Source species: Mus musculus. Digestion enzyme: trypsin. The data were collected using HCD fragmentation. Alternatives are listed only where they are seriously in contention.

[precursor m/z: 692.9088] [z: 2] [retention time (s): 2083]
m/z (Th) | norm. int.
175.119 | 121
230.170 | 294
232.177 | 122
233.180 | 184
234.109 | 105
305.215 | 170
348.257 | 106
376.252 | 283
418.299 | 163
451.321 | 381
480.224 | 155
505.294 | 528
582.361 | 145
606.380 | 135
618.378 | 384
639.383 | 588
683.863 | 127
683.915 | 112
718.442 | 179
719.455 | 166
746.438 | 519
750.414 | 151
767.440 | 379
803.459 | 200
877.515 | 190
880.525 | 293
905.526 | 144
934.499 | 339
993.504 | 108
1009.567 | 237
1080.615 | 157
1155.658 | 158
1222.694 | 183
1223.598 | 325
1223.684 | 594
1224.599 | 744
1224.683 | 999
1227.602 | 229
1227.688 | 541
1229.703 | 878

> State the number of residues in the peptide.
Length: 7 residues.

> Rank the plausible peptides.
- (tmtpro)-AEIQGMK(tmtpro) (confident)

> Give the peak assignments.
451.321 = y1 | 582.361 = y2 | 639.383 = y3 | 767.440 = y4 | 880.525 = y5 | 1009.567 = y6 | 376.252 = b1 | 505.294 = b2 | 618.378 = b3 | 746.438 = b4 | 803.459 = b5 | 934.499 = b6 | 750.414 = y4-NH3 | 348.257 = a1 | 718.442 = a4 | 305.215 = whole tag
Another precursor seems to contribute: (tmtpro)-STIIGESMSR [z=2] - 175.119 = y1 | 480.224 = y4 | 606.380 = b3 | 905.526 = b6 | 993.504 = y9